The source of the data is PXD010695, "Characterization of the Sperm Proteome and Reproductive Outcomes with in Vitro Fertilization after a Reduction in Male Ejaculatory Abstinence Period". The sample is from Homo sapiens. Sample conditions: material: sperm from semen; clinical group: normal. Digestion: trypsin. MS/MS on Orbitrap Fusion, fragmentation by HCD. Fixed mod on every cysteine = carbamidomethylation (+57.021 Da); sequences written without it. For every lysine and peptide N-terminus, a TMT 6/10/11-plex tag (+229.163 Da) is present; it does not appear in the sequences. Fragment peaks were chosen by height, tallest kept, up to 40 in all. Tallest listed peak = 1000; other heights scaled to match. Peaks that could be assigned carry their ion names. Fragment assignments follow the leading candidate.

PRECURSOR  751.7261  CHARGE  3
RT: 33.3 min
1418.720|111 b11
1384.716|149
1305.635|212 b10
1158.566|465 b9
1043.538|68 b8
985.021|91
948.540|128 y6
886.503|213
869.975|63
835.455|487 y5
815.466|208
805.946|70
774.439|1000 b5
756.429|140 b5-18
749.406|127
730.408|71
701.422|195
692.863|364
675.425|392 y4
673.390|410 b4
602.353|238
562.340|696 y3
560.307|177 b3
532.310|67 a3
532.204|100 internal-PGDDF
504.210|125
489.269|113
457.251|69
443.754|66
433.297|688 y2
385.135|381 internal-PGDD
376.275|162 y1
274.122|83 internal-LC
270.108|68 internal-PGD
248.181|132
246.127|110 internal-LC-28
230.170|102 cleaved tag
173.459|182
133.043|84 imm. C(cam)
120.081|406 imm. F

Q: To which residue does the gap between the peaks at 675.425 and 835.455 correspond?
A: Delta = 160.030; match: cysteine (C) with carbamidomethylation (residue mass 160.031).

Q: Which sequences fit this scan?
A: CGILTPGDDFLCLEGK (0.99)

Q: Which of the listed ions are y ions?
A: y1, y2, y3, y4, y5 and y6.

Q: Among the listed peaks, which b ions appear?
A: b3, b4, b5, b8, b9, b10 and b11.